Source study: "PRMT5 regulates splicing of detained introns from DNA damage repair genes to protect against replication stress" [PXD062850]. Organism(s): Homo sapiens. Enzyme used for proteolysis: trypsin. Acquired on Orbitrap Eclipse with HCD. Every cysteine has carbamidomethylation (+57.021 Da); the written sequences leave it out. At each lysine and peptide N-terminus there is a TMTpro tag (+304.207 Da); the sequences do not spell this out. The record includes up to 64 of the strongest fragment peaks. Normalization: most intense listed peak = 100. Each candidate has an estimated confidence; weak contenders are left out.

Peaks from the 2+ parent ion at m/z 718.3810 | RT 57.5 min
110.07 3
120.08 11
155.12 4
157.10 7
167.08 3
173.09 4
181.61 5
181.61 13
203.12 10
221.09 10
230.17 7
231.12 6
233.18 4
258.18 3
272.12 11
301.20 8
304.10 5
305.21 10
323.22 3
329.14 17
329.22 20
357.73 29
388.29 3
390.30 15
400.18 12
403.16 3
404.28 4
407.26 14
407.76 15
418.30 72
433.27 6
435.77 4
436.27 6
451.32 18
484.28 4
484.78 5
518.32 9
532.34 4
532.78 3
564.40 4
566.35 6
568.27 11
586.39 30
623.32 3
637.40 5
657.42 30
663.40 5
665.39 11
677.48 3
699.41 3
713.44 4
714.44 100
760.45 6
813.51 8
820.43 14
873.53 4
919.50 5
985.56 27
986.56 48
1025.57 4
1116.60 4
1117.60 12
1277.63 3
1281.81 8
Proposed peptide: LPAAGVGDMVMA
Estimated probability: 99%
Could also be: none
PTMs: only the fixed ones; Elemental formula: C56[13C]7H107N13[15N]2O18S2; Error: -4.2 ppm; Matched intensity: 46%; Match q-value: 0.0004; Cleavage: one end was not made by the enzyme
Annotated peaks:
y2 221.09
b1 418.30
b3 586.39
b4 657.42
b5 714.44
b6 813.51
b8 985.56
b9 1116.60
a1 390.30
internal VGD 272.12
internal GDM 304.10
internal GVGD 329.14
internal VGDM 403.16
tag ion 305.21